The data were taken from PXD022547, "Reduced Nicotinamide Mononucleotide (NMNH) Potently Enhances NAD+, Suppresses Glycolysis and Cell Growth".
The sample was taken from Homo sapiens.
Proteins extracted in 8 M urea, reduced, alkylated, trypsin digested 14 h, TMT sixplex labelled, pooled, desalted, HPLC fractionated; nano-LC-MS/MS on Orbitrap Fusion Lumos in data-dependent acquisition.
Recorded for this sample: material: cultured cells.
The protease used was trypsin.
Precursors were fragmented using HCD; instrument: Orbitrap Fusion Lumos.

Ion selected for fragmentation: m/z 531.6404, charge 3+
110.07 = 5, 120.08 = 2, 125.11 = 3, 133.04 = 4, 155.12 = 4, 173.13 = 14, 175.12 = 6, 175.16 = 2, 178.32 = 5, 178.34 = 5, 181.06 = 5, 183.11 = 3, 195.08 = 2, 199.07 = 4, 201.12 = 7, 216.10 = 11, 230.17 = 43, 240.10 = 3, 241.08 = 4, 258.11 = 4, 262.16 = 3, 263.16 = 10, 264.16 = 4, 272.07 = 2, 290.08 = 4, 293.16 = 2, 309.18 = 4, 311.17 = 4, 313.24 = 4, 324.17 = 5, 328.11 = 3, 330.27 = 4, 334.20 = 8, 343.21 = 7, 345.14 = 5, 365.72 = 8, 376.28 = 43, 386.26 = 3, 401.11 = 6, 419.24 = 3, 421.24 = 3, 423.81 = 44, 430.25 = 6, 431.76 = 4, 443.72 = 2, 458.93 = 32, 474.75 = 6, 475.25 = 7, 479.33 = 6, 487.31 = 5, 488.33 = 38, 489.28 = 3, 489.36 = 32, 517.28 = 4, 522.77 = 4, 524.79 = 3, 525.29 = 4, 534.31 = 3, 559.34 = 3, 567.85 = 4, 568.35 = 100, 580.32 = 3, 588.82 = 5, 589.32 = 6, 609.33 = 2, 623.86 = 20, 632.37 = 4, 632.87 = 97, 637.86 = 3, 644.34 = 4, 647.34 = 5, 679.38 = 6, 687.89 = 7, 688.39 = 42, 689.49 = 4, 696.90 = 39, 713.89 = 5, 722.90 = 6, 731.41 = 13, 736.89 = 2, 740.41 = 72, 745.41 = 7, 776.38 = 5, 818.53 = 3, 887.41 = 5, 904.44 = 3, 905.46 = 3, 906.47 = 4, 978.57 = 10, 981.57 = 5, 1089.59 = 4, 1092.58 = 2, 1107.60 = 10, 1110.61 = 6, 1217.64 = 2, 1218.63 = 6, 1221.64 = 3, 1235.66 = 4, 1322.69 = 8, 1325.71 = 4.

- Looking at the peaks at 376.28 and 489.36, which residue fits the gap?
  The distance between the peaks is 113.08, which fits the residue mass of leucine or isoleucine (L/I), 113.08.

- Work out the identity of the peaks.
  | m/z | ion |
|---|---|
| 376.28 | y1+ +K(tmt) |
| 489.36 | y2+ +L |
| 423.81 | y3++ +K(tmt) |
| 488.33 | y4++ +E |
| 568.35 | y5++ +C(cam) |
| 632.87 | y6++ +E |
| 696.90 | y7++ +Q |
| 740.41 | y8++ +S |
| 201.12 | b2+ +LS |
| 1217.64 | b8+ |
| 479.33 | y4-H2O++ |
| 559.34 | y5-H2O++ |
| 623.86 | y6-H2O++ |
| 687.89 | y7-H2O++ |
| 688.39 | y7-NH3++ |
| 731.41 | y8-H2O++ |
| 183.11 | b2-H2O+ |
| 311.17 | b3-H2O+ |
| 173.13 | a2+ |
| 216.10 | int SQ |
| 240.10 | int QE-H2O |
| 258.11 | int QE |
| 272.07 | int EC(cam)-H2O |
| 290.08 | int EC(cam) |
| 345.14 | int SQE |
| 487.31 | int EK(tmt) |
| 647.34 | int C(cam)EK(tmt) |
| 776.38 | int EC(cam)EK(tmt) |
| 133.04 | imm C(cam) |
| 230.17 | cleaved tag |

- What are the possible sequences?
  LSQEC(cam)EK(tmt)LK(tmt)
P(correct): 99%
Alternatives: nothing close

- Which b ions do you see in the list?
  b2 and b8.

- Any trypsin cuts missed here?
  1 missed, following K7.